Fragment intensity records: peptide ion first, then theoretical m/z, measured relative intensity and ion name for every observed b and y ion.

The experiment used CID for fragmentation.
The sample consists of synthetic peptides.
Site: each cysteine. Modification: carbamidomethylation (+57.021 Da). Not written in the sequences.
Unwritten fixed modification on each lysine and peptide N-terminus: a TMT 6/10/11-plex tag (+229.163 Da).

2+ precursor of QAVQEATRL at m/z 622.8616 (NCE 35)
288.203	3	y2
358.229	46	b1
389.251	4	y3
429.266	36	b2
460.288	67	y4
528.334	58	b3
557.314	92	b8²⁺
589.330	12	y5
656.393	44	b4
717.389	29	y6
785.435	100	b5
816.457	32	y7
856.473	43	b6
887.495	78	y8
957.520	22	b7

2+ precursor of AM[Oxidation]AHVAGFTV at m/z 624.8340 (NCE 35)
219.134	4	y2
366.202	1	y3
378.207	22	b5²⁺
413.726	36	b6²⁺
442.237	84	b7²⁺
448.243	2	b2
494.261	9	y5
515.771	100	b8²⁺
519.280	4	b3
566.295	69	b9²⁺
593.329	46	y6
656.339	15	b4
755.407	27	b5
826.444	15	b6
883.466	5	b7
948.461	1	y9
1030.534	4	b8

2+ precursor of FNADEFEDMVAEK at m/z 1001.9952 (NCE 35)
376.276	23	y1
377.239	11	b1
491.282	13	b2
505.318	16	y2
562.319	10	b3
576.355	33	y3
675.424	11	y4
677.346	80	b4
806.388	100	b5
921.491	22	y6
953.457	13	b6
1050.534	13	y7
1082.499	18	b7
1197.526	97	b8
1326.645	46	y9
1328.567	21	b9
1427.635	22	b10
1441.672	12	y10
1498.672	12	b11
1512.709	8	y11
1626.752	11	y12
1627.715	21	b12

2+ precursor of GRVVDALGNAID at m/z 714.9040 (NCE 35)
414.250	3	b6²⁺
443.293	1	b2
470.793	6	b7²⁺
499.303	4	b8²⁺
542.361	7	b3
556.325	46	b9²⁺
591.843	100	b10²⁺
602.314	2	y6
641.430	4	b4
648.385	79	b11²⁺
673.352	6	y7
756.457	33	b5
827.494	4	b6
940.578	7	b7
997.599	4	b8
1111.642	4	b9
1182.679	10	b10